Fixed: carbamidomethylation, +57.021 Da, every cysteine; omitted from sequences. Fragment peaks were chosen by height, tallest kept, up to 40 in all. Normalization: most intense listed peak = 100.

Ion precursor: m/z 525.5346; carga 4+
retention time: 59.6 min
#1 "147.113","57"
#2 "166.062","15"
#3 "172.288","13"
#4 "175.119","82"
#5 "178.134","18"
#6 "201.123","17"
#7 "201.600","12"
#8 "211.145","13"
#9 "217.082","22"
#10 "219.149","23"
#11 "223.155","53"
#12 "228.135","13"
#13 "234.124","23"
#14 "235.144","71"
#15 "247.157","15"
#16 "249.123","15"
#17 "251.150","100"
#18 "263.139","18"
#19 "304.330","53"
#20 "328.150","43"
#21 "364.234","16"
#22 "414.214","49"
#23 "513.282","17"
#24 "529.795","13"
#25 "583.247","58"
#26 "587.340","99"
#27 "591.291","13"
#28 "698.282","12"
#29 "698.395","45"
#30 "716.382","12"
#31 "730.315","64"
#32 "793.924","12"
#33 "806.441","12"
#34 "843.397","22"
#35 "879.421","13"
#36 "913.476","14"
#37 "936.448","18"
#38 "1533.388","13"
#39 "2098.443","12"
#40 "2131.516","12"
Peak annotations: none
Suggested sequence: unassigned

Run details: The protein sample was treated with trypsin for digestion. Instrument | Q Exactive.